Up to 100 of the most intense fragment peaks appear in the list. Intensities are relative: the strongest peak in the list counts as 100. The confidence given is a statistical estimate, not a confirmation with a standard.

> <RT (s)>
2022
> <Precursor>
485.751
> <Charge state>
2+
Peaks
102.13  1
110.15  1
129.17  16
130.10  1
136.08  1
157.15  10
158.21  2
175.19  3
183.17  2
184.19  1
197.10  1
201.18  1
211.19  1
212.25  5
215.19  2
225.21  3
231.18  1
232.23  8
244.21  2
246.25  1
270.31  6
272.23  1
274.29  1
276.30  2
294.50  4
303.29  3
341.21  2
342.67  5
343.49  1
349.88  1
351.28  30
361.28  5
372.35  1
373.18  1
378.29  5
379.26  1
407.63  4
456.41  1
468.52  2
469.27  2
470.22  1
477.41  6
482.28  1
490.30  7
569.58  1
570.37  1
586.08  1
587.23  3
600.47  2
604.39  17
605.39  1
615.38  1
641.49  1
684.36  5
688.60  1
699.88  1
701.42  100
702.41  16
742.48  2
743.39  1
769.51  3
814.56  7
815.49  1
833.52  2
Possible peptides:
1. GVIPNEEGR (secure)
Mods: none | Share of listed intensity explained: 72% | Cleavages seen: 7 of 8 | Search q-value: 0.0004 | Protein match: Ferredoxin/ferredoxin--NADP reductase, putative (DR_0496, Q9RX19) | Protein's organism: Deinococcus radiodurans
Assignments:
129.17 a2
157.15 b2
175.19 y1
215.19 y2-NH3
232.23 y2
270.31 b3
351.28 y6²⁺
361.28 y3
490.30 y4
604.39 y5
605.39 y5+i
684.36 y6-NH3
701.42 y6
702.41 y6+i
814.56 y7
815.49 y7+i

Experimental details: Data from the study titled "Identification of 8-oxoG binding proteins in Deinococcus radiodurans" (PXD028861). This sample is of Deinococcus radiodurans R1 = ATCC 13939 = DSM 20539 origin. Conditions of this sample: strain: R1 (ATCC 13939); material: whole-cell lysate; genotype: wild type; treatment: 8-oxoG-modified RNA bait; medium: TGY; time: harvested at OD600 0.8; extract: RNA affinity pull-down eluate. Digestion of the proteins employed trypsin. Frag. method: HCD. Fragment tolerance: 0.5 m/z.